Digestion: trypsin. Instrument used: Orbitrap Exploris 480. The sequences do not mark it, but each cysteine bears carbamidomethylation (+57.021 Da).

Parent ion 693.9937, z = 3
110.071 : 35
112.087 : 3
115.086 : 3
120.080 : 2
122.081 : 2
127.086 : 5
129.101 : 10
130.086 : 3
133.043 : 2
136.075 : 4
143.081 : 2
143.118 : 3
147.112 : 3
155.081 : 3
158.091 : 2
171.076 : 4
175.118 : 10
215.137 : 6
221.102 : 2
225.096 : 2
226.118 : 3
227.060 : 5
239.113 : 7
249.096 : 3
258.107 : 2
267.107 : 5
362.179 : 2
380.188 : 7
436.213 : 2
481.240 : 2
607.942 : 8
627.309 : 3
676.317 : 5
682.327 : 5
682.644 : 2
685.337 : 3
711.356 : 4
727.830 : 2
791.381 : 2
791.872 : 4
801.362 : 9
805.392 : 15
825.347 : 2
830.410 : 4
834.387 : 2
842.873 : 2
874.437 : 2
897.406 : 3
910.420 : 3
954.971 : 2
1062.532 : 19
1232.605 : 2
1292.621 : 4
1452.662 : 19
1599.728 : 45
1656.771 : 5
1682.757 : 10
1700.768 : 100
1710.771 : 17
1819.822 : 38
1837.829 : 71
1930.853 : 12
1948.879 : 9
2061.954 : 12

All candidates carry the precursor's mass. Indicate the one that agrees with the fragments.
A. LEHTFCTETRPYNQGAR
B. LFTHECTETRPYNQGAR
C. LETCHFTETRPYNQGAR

Select A (LEHTFCTETRPYNQGAR).

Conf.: 0.99
Annotated peaks:
* 110.071 = imm H
* 112.087 = imm R-NH3
* 120.080 = imm F
* 133.043 = imm C(cam)
* 136.075 = imm Y
* 158.091 = y1-NH3+
* 175.118 = y1+
* 215.137 = a2+
* 221.102 = int(HT-H2O)
* 239.113 = int(HT)
* 249.096 = int(EH-H2O)
* 267.107 = int(EH)
* 362.179 = b3-H2O+
* 380.188 = b3+
* 481.240 = b4+
* 805.392 = y7+
* 910.420 = y15-H2O++
* 1062.532 = y9+
* 1292.621 = y11+
* 1452.662 = y12+
* 1599.728 = y13+
* 1682.757 = y14-H2O+
* 1700.768 = y14+
* 1819.822 = y15-H2O+
* 1837.829 = y15+
* 1948.879 = y16-H2O+